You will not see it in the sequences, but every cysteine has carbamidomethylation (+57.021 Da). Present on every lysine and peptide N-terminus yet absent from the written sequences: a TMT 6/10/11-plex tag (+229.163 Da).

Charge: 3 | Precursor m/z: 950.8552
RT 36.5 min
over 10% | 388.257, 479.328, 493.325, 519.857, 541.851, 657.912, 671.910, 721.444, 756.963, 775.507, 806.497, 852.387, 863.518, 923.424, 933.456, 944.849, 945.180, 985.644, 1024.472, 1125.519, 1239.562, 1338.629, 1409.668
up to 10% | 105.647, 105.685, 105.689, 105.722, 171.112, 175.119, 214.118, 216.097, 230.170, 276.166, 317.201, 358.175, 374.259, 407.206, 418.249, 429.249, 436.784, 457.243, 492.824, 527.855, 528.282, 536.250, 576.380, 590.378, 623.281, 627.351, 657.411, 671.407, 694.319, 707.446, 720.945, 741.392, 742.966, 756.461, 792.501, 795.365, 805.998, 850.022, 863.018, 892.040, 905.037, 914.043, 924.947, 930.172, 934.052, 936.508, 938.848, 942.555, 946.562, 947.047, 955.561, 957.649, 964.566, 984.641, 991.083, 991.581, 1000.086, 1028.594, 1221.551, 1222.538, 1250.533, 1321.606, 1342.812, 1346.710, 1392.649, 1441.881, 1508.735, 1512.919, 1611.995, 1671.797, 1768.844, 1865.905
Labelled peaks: 175.119 (y1), 276.166 (y2), 407.206 (y3), 536.250 (y4), 623.281 (y5), 694.319 (y6), 795.365 (y7), 852.387 (y8), 923.424 (y9), 1024.472 (y10), 1125.519 (y11), 1239.562 (y12), 1338.629 (y13), 1409.668 (y14), 1508.735 (y15), 1671.797 (y16), 1768.844 (y17), 1865.905 (y18), 933.456 (y18^2), 317.201 (b1), 418.249 (b2), 775.507 (b3), 388.257 (b3^2), 436.784 (b4^2), 985.644 (b5), 493.325 (b5^2), 541.851 (b6^2), 590.378 (b7^2), 1342.812 (b8), 671.910 (b8^2), 1441.881 (b9), 721.444 (b9^2), 1512.919 (b10), 756.963 (b10^2), 1611.995 (b11), 806.497 (b11^2), 863.518 (b12^2), 914.043 (b13^2), 964.566 (b14^2), 1000.086 (b15^2), 1028.594 (b16^2), 1221.551 (y12-H2O), 1222.538 (y12-NH3), 1321.606 (y13-NH3), 1392.649 (y14-NH3), 924.947 (y18-NH3^2), 905.037 (b13-H2O^2), 955.561 (b14-H2O^2), 991.083 (b15-H2O^2), 957.649 (a5), 944.849 (precursor-H2O^3), 945.180 (precursor-NH3^3), 171.112 (int VA), 214.118 (int VN), 216.097 (int NT), 358.175 (int PPY), 457.243 (int PPYV), 528.282 (int PPYVA), 627.351 (int PPYVAV), 230.170 (intact tag), 991.581 (b15-H2O^2+i)
Candidates, best first:
- STKPLPPYVAVNTTAGTASEMTR [near certain, 99%]
Elemental formula: C119[13C]8H210N30[15N]2O39S
Precursor error: +2.6 ppm
Cleavages seen: 22 of 22
Neutral mass: 2849.544 Da
Order taken from the database: none

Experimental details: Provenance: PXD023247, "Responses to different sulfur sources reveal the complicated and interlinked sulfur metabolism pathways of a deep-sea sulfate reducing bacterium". This one is from Oceanidesulfovibrio marinus. Sample conditions: run type: fraction series; strain: CS1; material: cells. Digestion was done with trypsin. The mass spectrometer used was Q Exactive Plus, with HCD as the fragmentation method.